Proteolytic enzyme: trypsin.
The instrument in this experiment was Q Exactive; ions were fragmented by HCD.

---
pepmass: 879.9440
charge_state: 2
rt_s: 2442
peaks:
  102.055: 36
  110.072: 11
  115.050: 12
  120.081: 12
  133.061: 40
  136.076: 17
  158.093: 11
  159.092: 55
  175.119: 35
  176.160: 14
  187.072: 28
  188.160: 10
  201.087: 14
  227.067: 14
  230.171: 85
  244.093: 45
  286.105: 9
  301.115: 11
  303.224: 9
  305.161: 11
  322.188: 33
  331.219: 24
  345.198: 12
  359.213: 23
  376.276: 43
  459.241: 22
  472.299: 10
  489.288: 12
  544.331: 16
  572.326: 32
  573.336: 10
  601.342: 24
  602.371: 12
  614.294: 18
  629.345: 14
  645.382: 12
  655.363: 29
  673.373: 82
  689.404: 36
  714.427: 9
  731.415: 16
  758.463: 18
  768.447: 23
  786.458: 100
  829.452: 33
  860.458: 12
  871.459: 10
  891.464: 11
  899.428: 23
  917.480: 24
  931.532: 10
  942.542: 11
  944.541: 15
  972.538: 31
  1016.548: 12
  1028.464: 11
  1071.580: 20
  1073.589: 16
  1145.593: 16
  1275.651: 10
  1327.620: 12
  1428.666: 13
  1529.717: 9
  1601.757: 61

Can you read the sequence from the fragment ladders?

A neutral mass of 1757.873 Da follows from the precursor at m/z 879.9440 with charge 2+.

Series: y; read from: C-terminus; start: water plus a proton (19.018):
y1 175.119: +156.101 = R
y2 322.188: +147.069 = F
y4 614.294: +292.106 = possibly E + Y (order not shown)
y(n) 899.428: +285.134 = possibly E + R, or V + W (order not shown)
y(n) 1028.464: +129.036 = E
y(n) 1327.620: +299.156 = possibly L/I + W (order not shown)
y(n) 1428.666: +101.046 = T
MH+ - last y ion: 330.21 = T with the terminal +229.16

Reading from the N-terminal end, the b series starts at a proton (1.007):
b1 331.219: +330.212 = T with the terminal +229.16
b3 489.288: +158.069 = possibly A + S, or G + T (order not shown)
b4 602.371: +113.083 = L/I
b5 731.415: +129.044 = E
b6 860.458: +129.043 = E
b7 917.480: +57.022 = G
b8 1016.548: +99.068 = V
b9 1145.593: +129.045 = E

Across the two ladders, b 489.288 to the complement of y 1327.620: 57.02 = G

Result: [TMT6plex]-TTGLEEGVE<gap 292.106>FR, incomplete where a mass is shown. I and L are not distinguished.

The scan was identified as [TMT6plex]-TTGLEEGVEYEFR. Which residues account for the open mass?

292.106 = YE (calculated 292.106)
Total: 1757.867 Da calculated, 1757.873 Da from the precursor.

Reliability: very strong, 99%
Explained peaks: 230.17 whole tag; 102.06 imm E; 175.12 y1; 322.19 y2; 331.22 b1; 917.48 b7; 899.43 y7; 614.29 y4; 136.08 imm Y; 1145.59 b9; 731.42 b5; 1428.67 y12; 602.37 b4; 860.46 b6; 489.29 b3; 1016.55 b8; 120.08 imm F; 1327.62 y11; 305.16 y2-NH3; 1028.46 y8; 158.09 y1-NH3; 303.22 a1